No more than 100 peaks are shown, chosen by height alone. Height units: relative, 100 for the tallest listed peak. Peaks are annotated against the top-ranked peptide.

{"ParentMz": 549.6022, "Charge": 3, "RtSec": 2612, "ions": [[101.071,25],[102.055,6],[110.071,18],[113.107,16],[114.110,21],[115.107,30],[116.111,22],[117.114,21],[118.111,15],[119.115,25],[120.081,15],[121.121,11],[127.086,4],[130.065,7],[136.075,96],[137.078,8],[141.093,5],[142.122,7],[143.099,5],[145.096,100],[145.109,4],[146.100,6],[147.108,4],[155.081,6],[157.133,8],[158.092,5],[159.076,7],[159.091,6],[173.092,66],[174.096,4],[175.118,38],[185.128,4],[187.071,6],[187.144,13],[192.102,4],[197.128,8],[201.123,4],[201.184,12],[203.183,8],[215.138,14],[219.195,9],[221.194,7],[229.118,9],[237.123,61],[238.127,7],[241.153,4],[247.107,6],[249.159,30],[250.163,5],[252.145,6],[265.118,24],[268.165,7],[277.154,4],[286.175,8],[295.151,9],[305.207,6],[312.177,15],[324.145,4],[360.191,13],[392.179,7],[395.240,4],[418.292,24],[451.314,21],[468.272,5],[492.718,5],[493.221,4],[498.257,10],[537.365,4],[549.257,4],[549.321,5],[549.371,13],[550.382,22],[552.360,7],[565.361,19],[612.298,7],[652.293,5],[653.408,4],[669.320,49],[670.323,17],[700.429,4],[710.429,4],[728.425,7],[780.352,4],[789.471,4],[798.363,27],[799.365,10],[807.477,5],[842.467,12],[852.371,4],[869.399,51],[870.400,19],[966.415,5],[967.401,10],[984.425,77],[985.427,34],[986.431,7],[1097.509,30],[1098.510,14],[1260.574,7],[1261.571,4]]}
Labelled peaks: 175.118 [y1] | 312.177 [y2] | 498.257 [y3] | 612.298 [y4] | 669.320 [y5] | 798.363 [y6] | 869.399 [y7] | 984.425 [y8] | 492.718 [y8^2+] | 1097.509 [y9] | 1260.574 [y10] | 173.092 [b2] | 286.175 [b3] | 158.092 [y1-17] | 295.151 [y2-17] | 652.293 [y5-17] | 780.352 [y6-18] | 852.371 [y7-17] | 966.415 [y8-18] | 967.401 [y8-17] | 155.081 [b2-18] | 268.165 [b3-18] | 145.096 [a2] | 157.133 [internal AL-28] | 159.076 [internal DA-28] | 185.128 [internal AL] | 187.071 [internal DA] | 187.144 [internal LT-28] | 197.128 [internal LT-18] | 201.123 [internal ID-28] | 215.138 [internal LT] | 229.118 [internal ID] | 237.123 [internal TY-28] | 247.107 [internal TY-18] | 249.159 [internal YI-28] | 265.118 [internal TY] | 277.154 [internal YI] | 324.145 [internal WH] | 392.179 [internal YID] | 102.055 [Imm-E] | 110.071 [Imm-H] | 136.075 [Imm-Y] | 159.091 [Imm-W] | 113.107 [tag reporter] | 114.110 [tag reporter] | 115.107 [tag reporter] | 116.111 [tag reporter] | 117.114 [tag reporter] | 118.111 [tag reporter] | 119.115 [tag reporter] | 121.121 [tag reporter] | 137.078 [Imm-Y 13C] | 146.100 [a2 13C] | 174.096 [b2 13C] | 238.127 [internal TY-28 13C] | 250.163 [internal YI-28 13C] | 493.221 [y8^2+ 13C] | 670.323 [y5 13C] | 799.365 [y6 13C] | 870.400 [y7 13C] | 985.427 [y8 13C] | 986.431 [y8 13C2] | 1098.510 [y9 13C] | 1261.571 [y10 13C]
First choice: TALTYIDAEGNWHR
Confidence: 99%
Mods: none; Elemental formula: C73H107N21O23; Calculated mass: 1645.7849 Da; Precursor error: -0.1 ppm; Intensity explained: 79%; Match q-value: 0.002; Neutral mass: 1645.785 Da; Order taken from the database: T1-A2

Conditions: The origin of the sample is Triticum aestivum. Experimental condition: strain: near-isogenic line pair qDSI.4B.1-8; material: flag leaf; time: 7 days after anthesis; fraction: 8. Digestion was done with trypsin. Instrument: Q Exactive HF.